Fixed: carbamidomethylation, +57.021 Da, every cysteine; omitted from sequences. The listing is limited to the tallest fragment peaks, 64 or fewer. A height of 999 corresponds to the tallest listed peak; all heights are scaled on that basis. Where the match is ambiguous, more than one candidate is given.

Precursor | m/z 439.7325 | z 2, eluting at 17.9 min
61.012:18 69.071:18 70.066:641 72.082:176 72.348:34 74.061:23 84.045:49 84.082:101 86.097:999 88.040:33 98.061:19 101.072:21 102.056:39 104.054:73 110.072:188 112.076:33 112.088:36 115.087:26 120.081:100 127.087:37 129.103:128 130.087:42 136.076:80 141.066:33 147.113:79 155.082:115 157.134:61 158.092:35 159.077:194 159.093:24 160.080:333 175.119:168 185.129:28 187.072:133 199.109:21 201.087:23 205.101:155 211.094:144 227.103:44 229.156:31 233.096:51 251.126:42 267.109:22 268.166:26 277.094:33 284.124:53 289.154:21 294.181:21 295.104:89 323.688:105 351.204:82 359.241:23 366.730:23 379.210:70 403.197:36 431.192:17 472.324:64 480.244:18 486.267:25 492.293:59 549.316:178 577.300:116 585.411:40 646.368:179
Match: MTPGIGFR, very high, 98%
Mods: none
Elemental formula: C39H63N11O10S
Intensity explained: 52%
Bonds covered: 5 of 7
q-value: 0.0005
Source protein: Putative Surface antigen D15 (NITMOv2_0725, A0A0K2G862)
Observed mass: 877.450 Da
Residues the ladder does not order: M1-T2, G6-F7
Ions assigned: 86.097 -> imm. L/I, 70.066 -> imm. P, 646.368 -> y6, 549.316 -> y5, 175.119 -> y1, 205.101 -> a2, 155.082 -> internal PG, 323.688 -> y6++, 120.081 -> imm. F, 104.054 -> imm. M, 379.210 -> y3, 492.293 -> y4, 233.096 -> b2, 127.087 -> internal PG-CO, 112.088 -> imm. R-NH3, 158.092 -> y1-NH3, 268.166 -> internal PGI, 74.061 -> imm. T, 199.109 -> internal TP

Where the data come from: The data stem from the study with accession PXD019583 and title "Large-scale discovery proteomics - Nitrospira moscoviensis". Species: Nitrospira moscoviensis. Conditions of this sample: strain: M-1; genome: NZ_CP011801.1; material: cells; medium: NOB mineral salts medium with nitrite; setting: membrane bioreactor, steady state; extract: membrane protein fraction (DDM solubilised). Digestion of the proteins employed trypsin. The instrument used was Q Exactive.